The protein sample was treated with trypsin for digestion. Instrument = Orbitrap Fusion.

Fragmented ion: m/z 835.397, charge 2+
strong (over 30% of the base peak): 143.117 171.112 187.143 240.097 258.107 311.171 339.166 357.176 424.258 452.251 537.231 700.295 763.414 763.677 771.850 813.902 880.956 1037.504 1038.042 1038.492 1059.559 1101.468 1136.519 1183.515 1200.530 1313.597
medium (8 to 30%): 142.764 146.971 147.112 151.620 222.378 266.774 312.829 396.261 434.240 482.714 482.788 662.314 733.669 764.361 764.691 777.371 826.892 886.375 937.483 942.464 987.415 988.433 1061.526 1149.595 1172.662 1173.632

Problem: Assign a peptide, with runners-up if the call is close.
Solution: EQVIVNTWYGGEM[Oxidation]K (high)

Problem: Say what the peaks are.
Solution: b3-H2O at 339.166; y10 at 1200.530; y9 at 1101.468; b3 at 357.176; b2-H2O at 240.097; b2 at 258.107; y5 at 537.231; b4-H2O at 452.251; y6 at 700.295; y10-NH3 at 1183.515; y8 at 987.415; y7 at 886.375; parent-NH3^2+ at 826.892; y1 at 147.112

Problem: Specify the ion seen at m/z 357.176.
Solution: What appears at m/z 357.176 is b3, namely the first 3 residues (EQV), charge 1+.

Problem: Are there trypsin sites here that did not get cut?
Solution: The peptide contains none.